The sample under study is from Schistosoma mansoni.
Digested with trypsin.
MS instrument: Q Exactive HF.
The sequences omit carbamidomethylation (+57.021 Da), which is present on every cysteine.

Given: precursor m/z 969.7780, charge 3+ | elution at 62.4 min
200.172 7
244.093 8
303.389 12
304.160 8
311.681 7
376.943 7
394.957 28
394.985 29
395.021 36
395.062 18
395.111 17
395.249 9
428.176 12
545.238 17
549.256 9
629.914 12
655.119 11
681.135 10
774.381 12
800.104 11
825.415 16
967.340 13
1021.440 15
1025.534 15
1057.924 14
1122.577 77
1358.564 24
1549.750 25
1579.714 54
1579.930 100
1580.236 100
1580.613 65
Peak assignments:
825.415 y6
1025.534 y8 +SL
1122.577 y9 +P
1549.750 y13
1358.564 b12
First choice: ESAPAHFETCVEPTNDPSLTVEWYK - 60%; other - 40%
Neutral mass: 2906.312 Da